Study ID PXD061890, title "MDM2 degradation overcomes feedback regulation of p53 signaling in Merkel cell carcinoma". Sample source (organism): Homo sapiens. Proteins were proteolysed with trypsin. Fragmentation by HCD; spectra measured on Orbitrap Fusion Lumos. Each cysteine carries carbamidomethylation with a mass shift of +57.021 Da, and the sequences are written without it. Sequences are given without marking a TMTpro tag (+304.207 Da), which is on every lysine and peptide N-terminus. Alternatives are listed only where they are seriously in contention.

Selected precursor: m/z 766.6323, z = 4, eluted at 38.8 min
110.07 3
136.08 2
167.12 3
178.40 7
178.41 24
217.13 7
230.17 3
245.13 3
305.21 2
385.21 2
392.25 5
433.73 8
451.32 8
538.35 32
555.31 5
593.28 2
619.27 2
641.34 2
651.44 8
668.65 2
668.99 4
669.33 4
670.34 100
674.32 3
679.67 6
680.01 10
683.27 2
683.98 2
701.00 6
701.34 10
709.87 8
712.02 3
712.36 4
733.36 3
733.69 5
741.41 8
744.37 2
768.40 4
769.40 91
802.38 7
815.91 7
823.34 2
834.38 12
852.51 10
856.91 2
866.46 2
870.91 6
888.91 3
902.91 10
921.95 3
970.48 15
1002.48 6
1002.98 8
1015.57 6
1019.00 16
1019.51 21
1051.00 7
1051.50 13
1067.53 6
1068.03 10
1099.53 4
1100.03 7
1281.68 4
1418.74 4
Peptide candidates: unknown
Neutral mass: 3062.500 Da